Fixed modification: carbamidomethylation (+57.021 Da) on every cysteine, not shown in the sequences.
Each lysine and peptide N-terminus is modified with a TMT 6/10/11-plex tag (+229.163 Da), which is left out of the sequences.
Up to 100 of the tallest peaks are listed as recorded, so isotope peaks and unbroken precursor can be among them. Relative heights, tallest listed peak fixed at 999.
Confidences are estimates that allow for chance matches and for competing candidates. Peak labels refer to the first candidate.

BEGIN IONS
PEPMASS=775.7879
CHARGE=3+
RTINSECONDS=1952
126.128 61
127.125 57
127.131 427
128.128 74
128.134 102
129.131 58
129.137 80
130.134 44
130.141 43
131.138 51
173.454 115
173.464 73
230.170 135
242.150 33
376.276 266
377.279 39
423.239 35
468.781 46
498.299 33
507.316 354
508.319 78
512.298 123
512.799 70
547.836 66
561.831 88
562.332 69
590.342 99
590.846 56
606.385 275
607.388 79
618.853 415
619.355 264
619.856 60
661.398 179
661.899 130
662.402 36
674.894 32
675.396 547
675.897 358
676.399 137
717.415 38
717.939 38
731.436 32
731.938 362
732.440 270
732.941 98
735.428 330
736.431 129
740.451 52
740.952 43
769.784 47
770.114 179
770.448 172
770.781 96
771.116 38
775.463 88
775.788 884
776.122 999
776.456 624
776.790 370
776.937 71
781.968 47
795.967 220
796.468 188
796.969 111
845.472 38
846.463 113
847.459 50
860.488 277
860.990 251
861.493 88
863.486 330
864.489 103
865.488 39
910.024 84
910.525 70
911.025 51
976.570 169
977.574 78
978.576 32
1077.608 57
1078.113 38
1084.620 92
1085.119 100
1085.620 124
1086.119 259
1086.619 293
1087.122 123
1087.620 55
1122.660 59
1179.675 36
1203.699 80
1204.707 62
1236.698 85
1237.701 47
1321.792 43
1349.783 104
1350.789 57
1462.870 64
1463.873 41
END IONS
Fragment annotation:
reporter	126.13
reporter	127.13
reporter	127.13
reporter	128.13
reporter	128.13
reporter	129.13
reporter	129.14
reporter	130.13
reporter	130.14
reporter	131.14
intact tag	230.17
internal LQ	242.15
y1+	376.28
y1+ M+1	377.28
y5-H2O++	423.24
b4++	468.78
y2+	507.32
y2+ M+1	508.32
b5++	512.30
b5++ M+1	512.80
b6++	561.83
b6++ M+1	562.33
b7++	590.34
b7++ M+1	590.85
y3+	606.39
y3+ M+1	607.39
b8++	618.85
b8++ M+1	619.36
b8++ M+2	619.86
b9++	675.40
b9++ M+1	675.90
b9++ M+2	676.40
y4-H2O+	717.42
b10++	731.94
b10++ M+1	732.44
b10++ M+2	732.94
y4+	735.43
y4+ M+1	736.43
prec-H2O+++	769.78
prec-NH3+++	770.11
prec-NH3+++ M+1	770.45
prec-NH3+++ M+2	770.78
prec-NH3+++ M+3	771.12
prec+++	775.79
prec+++ M+1	776.12
prec+++ M+2	776.46
prec+++ M+3	776.79
b11++	795.97
b11++ M+1	796.47
b11++ M+2	796.97
y5-H2O+	845.47
y5-NH3+	846.46
y5-NH3+ M+1	847.46
b12++	860.49
b12++ M+1	860.99
b12++ M+2	861.49
y5+	863.49
y5+ M+1	864.49
y5+ M+2	865.49
b13++	910.02
b13++ M+1	910.53
b13++ M+2	911.03
y6+	976.57
y6+ M+1	977.57
y6+ M+2	978.58
b6+	1122.66
b7+	1179.68
y9+	1203.70
y9+ M+1	1204.71
b8+	1236.70
b8+ M+1	1237.70
a9+	1321.79
b9+	1349.78
b9+ M+1	1350.79
b10+	1462.87
b10+ M+1	1463.87
Proposed peptides:
1) EKGYSVGGLLQEVMK	0.99
Modified residues: only the fixed ones | Chemical formula: C96[13C]12H180N21[15N]3O29S | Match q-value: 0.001 | Source protein: A-kinase anchor protein 4 (AKAP4, Q5JQC9) | Location: 813-827 | Measured neutral mass: 2324.342 Da | Specificity: one end was not made by the enzyme | Order taken from the database: E1-Y4

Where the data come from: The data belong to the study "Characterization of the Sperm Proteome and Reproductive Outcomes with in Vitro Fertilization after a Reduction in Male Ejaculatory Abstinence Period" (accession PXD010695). Organism: Homo sapiens. Sample conditions: material: sperm from semen; clinical group: normal. Protein digestion was performed with trypsin. MS2 spectra: HCD, acquired on Orbitrap Fusion.